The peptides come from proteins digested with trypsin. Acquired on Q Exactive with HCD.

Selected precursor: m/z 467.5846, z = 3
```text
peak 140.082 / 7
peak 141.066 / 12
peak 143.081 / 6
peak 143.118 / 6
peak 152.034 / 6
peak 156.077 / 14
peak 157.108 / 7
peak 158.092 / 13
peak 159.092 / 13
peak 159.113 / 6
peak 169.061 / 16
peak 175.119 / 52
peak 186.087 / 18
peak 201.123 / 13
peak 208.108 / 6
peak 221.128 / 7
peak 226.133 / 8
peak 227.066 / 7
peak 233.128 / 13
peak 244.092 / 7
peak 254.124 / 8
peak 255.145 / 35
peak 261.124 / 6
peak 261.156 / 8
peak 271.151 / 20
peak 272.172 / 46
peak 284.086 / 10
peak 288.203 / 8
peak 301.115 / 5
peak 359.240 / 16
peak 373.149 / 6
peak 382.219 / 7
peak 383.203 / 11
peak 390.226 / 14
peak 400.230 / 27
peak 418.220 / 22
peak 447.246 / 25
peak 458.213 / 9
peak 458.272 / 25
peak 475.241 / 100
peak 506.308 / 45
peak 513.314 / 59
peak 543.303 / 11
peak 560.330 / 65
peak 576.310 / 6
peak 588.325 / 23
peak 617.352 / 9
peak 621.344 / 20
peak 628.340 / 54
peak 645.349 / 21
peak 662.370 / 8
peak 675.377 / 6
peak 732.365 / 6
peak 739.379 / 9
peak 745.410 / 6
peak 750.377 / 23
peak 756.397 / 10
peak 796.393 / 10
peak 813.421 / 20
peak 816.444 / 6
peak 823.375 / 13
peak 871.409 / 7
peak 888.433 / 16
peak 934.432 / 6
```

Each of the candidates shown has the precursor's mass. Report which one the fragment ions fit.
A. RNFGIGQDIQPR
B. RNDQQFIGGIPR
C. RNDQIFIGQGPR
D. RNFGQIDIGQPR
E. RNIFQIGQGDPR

A, RNFGIGQDIQPR. Matches among the b and y ions: 13 for A, 3 for B, 3 for C, 6 for D and 3 for E.

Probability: 99%
Peak annotations: 157.108 = y1-H2O, 158.092 = y1-NH3, 175.119 = y1, 186.087 = internal GQ, 244.092 = internal QD, 254.124 = b2-NH3, 255.145 = y2-NH3, 271.151 = b2, 272.172 = y2, 301.115 = internal GQD, 382.219 = y3-H2O, 383.203 = y3-NH3, 390.226 = a3, 400.230 = y3, 418.220 = b3, 447.246 = a4, 458.213 = b4-NH3, 475.241 = b4, 513.314 = y4, 560.330 = a5, 588.325 = b5, 617.352 = a6, 628.340 = y5, 645.349 = b6, 739.379 = y6-NH3, 756.397 = y6, 796.393 = y7-NH3, 813.421 = y7, 871.409 = b8-NH3, 888.433 = b8